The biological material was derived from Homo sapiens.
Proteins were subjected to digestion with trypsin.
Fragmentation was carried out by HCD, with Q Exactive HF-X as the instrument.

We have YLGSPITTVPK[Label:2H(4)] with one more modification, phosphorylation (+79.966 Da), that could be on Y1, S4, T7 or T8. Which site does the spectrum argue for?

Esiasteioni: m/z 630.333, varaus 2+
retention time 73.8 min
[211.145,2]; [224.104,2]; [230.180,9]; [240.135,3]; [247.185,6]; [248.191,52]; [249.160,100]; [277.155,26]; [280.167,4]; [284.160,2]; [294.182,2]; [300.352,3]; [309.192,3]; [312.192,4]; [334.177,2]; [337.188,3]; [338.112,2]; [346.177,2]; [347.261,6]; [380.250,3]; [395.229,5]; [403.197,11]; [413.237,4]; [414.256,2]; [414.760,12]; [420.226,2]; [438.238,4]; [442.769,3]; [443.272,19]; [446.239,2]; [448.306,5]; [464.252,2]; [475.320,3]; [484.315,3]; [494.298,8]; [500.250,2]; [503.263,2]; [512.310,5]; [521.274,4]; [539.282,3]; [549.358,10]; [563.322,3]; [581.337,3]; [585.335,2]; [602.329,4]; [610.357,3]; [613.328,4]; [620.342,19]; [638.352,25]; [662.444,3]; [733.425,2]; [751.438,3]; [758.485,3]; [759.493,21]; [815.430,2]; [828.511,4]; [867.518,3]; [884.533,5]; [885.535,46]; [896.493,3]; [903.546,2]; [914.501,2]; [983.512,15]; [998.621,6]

The peptide is YLGS[Phospho]PITTVPK[Label:2H(4)], with the modification on S4. b2 at 277.155, b3 at 334.177 and y9 at 983.512 will fit S4 but will not fit Y1. The assignment to S4 agrees with y5 at 549.358, y6 at 662.444 and y7 at 759.493, while the assignment to T7 does not. Agreement with y4 at 448.306, y5 at 549.358 and y7 at 759.493 is found for S4 but not for T8.

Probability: 99%
What each peak is: 211.145 = PI internal; 230.180 = y2-18; 248.191 = y2; 249.160 = a2; 277.155 = b2; 294.182 = PIT-18 internal; 312.192 = PIT internal; 334.177 = b3; 338.112 = LGS[Phospho] internal; 347.261 = y3; 380.250 = y7^2+; 403.197 = b4-98; 413.237 = PITT internal; 414.760 = y8-98^2+; 443.272 = y9-98^2+; 448.306 = y4; 500.250 = b5-98; 512.310 = PITTV internal; 549.358 = y5; 662.444 = y6; 759.493 = y7; 815.430 = b8-98; 828.511 = y8-98; 885.535 = y9-98; 914.501 = b9-98; 983.512 = y9; 998.621 = y10-98